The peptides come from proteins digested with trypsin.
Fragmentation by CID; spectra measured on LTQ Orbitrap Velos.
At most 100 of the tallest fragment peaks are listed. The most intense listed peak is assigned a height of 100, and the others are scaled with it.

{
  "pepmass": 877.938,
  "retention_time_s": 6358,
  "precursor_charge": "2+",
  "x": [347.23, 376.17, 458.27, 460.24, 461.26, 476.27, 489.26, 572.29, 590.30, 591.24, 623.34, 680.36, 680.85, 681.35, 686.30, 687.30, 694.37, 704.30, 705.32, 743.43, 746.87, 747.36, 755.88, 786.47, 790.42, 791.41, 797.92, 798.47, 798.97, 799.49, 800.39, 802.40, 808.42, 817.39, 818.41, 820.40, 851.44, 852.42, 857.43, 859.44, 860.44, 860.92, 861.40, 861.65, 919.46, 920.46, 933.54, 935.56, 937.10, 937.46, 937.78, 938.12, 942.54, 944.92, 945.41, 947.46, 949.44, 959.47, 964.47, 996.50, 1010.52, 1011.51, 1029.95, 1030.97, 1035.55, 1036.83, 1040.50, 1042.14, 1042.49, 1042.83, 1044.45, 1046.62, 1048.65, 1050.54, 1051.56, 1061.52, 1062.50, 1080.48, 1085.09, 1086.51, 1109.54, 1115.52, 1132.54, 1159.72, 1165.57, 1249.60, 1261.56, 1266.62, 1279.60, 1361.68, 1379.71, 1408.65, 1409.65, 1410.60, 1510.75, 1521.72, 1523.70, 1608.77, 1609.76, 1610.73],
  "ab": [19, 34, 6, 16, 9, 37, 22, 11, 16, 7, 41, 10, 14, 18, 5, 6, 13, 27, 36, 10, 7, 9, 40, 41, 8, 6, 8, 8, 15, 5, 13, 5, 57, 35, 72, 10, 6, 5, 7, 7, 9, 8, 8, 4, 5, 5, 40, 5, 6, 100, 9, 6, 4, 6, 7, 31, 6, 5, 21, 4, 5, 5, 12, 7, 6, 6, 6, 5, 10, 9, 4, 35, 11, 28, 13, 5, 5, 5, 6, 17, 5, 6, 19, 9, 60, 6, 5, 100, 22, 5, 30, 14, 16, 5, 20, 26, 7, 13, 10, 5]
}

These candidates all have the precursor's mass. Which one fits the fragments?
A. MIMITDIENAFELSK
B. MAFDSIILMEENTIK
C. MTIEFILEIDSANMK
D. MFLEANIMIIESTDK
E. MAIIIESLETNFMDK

Answer: A, MIMITDIENAFELSK.

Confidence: 99%
Labelled peaks:
y3: 347.23
b3: 376.17
a4: 461.26
y4: 476.27
b4: 489.26
b5-H2O: 572.29
b5: 590.30
y5: 623.34
y12-H2O++: 681.35
y6: 694.37
b6: 705.32
y13-H2O++: 746.87
y13-NH3++: 747.36
y13++: 755.88
a7: 790.42
y7: 808.42
b7: 818.41
y8-H2O: 919.46
y8-H2O iso1: 920.46
y8: 937.46
b8: 947.46
y9: 1050.54
b10-NH3: 1115.52
b10: 1132.54
y10: 1165.57
y11-NH3: 1249.60
y11: 1266.62
b11: 1279.60
y12-H2O: 1361.68
y12: 1379.71
b12: 1408.65
b12 iso1: 1409.65
y13: 1510.75
b13: 1521.72
b14: 1608.77